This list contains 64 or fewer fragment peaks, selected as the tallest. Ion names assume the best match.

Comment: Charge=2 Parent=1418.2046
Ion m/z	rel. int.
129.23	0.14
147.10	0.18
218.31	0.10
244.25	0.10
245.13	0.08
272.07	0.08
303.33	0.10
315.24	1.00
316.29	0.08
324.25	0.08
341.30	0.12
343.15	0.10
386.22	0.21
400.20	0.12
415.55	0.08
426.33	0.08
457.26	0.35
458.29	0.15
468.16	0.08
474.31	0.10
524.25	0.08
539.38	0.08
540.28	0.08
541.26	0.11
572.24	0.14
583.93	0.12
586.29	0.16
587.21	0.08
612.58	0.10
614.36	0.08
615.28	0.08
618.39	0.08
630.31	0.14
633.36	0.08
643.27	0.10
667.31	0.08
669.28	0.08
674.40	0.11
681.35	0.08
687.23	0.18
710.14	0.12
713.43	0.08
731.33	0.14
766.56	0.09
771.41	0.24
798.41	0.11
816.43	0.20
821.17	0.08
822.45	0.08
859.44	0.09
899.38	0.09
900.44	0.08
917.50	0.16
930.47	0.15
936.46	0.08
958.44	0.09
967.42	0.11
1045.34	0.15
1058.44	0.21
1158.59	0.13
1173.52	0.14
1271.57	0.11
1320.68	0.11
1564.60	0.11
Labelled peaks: y1 +K at 147.10 | y3 +PA at 315.24 | y4 +A at 386.22 | y5 +A at 457.26 | y6 +D at 572.24 | y7 +A at 643.27 | y9 +GA at 771.41 | y12 +SAE at 1058.44 | y13 +D at 1173.52 | y14 +F at 1320.68 | y16 +MI at 1564.60 | b4 at 343.15 | b6 +DK at 586.29 | b7 +T at 687.23 | b8 +E at 816.43 | b9 +T at 917.50 | b12 +GAL at 1158.59 | b13 +I at 1271.57 | b7-H2O at 669.28 | b8-H2O at 798.41 | b9-H2O at 899.38 | y10 or b9-NH3 at 900.44 | b6 iso1 at 587.21
Proposed sequence: VSVGDKTETGALIMIFDSAEGAADAAPAK
Conf.: 99%
Mods: none
Molecular formula: C122H199N31O44S
Mass error: -2.2 ppm
Intensity explained: 52%

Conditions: The biological material was derived from Salmonella phage SPN3US. Sample details: material: cells; medium: M9CA medium with glucose. Proteins were subjected to digestion with trypsin. Instrument = Orbitrap Fusion Lumos. Low-resolution MS/MS; allow 0.5 m/z on fragment masses.